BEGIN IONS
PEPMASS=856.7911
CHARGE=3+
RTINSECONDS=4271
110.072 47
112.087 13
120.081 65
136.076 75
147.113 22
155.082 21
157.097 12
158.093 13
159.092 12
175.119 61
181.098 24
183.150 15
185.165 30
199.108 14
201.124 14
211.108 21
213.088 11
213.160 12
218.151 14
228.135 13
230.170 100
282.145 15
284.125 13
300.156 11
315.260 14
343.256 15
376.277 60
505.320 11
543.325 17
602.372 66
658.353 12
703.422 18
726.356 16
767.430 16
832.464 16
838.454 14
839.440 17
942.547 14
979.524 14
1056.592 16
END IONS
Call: [+229.1629]-KLEQVDNLYQEFETPEK[+229.1629]
Assignment confidence: 0.55
Alternative assignments: K[+229.1629]LEQVDNLYQEFETPEK[+229.1629] [0.40]
Same sequence; the site is what is uncertain.
Neutral mass: 2567.351 Da
Assignments (best match): 120.08 immonium F; 136.08 immonium Y; 230.17 cleaved tag; 376.28 y1; 505.32 y2; 602.37 y3; 703.42 y4; 832.46 y5; 942.55 b6; 979.52 y6; 1056.59 b7

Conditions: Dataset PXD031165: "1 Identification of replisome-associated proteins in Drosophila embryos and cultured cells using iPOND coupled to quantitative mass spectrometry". Organism(s): Drosophila melanogaster. Conditions of this sample: extract: iPOND streptavidin pull-down of EdU-labelled nascent chromatin; multiplexed conditions: EdU pulse and thymidine chase replicates. The protease used was trypsin. The data were collected using HCD fragmentation.